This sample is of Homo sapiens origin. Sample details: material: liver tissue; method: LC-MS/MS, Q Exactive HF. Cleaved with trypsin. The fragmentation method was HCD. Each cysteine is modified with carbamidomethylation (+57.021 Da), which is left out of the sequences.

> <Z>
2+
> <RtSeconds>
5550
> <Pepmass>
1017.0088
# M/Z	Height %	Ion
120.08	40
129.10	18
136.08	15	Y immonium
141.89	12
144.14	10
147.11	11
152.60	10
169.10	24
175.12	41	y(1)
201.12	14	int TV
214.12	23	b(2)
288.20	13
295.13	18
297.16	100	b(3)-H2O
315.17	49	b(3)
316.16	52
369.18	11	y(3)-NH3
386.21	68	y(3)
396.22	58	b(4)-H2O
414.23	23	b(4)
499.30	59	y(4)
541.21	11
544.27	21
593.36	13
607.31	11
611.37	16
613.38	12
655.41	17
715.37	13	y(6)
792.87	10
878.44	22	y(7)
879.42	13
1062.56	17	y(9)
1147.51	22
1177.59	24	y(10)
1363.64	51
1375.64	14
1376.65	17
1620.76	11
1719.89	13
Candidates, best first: {"[Carbamyl]-GLTVQQWDALYTDLPNR": "firm"}
Monoisotopic mass: 2032.0014 Da
Precursor error: +0.8 ppm
Intensity explained: 54%
Backbone bonds with an ion: 10 of 16
Protein match: Phosphoacetylglucosamine mutase (PGM3, O95394)
Taxon: Homo sapiens